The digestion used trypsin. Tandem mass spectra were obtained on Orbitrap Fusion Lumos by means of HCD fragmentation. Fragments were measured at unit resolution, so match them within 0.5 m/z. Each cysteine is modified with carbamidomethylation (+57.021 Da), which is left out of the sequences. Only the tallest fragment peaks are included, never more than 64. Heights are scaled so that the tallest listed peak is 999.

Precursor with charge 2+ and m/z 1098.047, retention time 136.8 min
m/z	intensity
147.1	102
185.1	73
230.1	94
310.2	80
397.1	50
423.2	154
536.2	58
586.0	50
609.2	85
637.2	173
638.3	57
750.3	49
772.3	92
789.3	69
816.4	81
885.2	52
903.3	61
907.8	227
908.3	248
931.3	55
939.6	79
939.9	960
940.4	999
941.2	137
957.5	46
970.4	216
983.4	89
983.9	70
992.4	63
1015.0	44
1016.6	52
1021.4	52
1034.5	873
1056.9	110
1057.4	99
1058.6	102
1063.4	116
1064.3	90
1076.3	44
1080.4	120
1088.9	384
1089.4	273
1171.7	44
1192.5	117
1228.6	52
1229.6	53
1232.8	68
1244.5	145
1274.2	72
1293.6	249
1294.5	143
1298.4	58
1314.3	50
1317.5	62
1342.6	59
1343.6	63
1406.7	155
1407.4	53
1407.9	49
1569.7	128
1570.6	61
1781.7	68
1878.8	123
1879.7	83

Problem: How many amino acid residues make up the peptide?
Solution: The peptide has 19 residues.

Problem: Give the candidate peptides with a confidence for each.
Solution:
1. QTSPPDYLTEAELITLM[+15.9949]EK, probability 0.99

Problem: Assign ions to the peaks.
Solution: y1 (147.1), y3 (423.2), y4 (536.2), y5 (637.2), y6 (750.3), y8 (992.4), y9 (1063.4), y10 (1192.5), y11 (1293.6), y12 (1406.7), y13 (1569.7), y15 (1781.7), y16 (1878.8), y16(2+) (940.4), y17(2+) (983.4), y18(2+) (1034.5), b2 (230.1), b7 (789.3), b4-17 (397.1), b6-17 (609.2), b7-17 (772.3), b8-17 (885.2), precursor-18(2+) (1088.9), y5 13C (638.3), y9 13C (1064.3), y11 13C (1294.5), y13 13C (1570.6), y16 13C (1879.7)